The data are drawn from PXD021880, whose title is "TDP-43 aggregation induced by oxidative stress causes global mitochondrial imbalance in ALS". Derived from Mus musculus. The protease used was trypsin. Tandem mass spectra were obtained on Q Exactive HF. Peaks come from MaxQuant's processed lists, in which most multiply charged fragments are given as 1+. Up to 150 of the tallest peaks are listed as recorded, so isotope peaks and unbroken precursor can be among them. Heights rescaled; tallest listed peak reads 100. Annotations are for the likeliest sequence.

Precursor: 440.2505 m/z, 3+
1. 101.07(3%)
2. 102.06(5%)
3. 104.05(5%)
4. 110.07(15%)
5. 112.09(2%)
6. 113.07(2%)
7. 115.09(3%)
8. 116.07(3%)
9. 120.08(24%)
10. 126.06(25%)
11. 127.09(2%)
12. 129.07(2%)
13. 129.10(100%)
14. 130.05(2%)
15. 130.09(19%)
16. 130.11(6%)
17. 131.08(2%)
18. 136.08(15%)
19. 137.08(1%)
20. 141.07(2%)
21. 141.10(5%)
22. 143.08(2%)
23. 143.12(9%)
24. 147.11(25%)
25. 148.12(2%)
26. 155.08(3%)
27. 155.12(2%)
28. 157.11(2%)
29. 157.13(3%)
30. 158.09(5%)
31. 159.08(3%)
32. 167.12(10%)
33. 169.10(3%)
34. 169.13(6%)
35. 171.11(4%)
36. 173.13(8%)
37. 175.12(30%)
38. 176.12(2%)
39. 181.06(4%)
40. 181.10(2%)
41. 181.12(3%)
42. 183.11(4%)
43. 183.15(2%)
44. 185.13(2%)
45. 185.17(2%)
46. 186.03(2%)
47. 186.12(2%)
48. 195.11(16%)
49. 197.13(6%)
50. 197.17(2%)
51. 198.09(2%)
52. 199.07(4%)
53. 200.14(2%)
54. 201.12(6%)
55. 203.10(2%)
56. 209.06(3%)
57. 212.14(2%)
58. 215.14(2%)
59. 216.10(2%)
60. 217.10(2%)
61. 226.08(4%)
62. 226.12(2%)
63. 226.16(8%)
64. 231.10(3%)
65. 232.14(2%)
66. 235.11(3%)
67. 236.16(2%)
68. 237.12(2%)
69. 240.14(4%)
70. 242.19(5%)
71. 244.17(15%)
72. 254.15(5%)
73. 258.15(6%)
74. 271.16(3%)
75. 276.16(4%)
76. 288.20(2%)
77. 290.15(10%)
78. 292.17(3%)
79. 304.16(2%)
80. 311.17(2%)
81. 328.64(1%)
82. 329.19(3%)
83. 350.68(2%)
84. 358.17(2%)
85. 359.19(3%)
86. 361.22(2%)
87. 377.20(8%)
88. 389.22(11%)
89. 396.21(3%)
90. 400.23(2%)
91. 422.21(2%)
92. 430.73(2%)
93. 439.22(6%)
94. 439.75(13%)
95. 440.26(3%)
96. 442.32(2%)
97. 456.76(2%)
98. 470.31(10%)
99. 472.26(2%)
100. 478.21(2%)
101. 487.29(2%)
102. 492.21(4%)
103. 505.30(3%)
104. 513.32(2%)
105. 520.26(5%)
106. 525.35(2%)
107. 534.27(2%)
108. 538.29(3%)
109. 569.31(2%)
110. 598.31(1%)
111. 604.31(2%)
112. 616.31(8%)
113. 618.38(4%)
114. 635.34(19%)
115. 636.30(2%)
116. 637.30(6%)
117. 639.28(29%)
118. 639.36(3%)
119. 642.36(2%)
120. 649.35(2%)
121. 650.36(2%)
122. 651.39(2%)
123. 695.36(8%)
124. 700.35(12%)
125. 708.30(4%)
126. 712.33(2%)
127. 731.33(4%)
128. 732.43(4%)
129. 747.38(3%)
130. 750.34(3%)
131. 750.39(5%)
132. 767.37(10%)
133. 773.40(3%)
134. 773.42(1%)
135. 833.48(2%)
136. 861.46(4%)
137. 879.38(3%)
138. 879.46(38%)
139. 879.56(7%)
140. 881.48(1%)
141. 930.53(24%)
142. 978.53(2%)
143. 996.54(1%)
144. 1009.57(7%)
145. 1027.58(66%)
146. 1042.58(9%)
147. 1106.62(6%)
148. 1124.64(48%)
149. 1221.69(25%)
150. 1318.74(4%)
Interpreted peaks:
147.11  y1
276.16  y2
377.20  y3
505.30  y4
618.38  y5
732.43  y6
833.48  y7
930.53  y8
1027.58  y9
1124.64  y10
1221.69  y11
195.11  b2
292.17  b3
389.22  b4
129.10  y1-18
130.09  y1-17
258.15  y2-18
359.19  y3-18
487.29  y4-18
456.76  y8-18(2+)
1009.57  y9-18
1106.62  y10-18
569.31  b6-18
167.12  a2
361.22  a4
1318.74  prec
604.31  internal PPPPTN
651.39  internal PPTNLK
102.06  Imm-E
130.11  y1-18+i
148.12  y1+i
Sequences that fit: {"PPPPPTNLKTEK": 0.99}
PTMs: none; Calculated monoisotopic mass: 1317.7293 Da; Precursor error: +0.3 ppm; Bonds covered: 11 of 11; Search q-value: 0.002; From protein: pre-rRNA 2'-O-ribose RNA methyltransferase FTSJ3 (Ftsj3, Q9DBE9); Specificity: one end was not made by the enzyme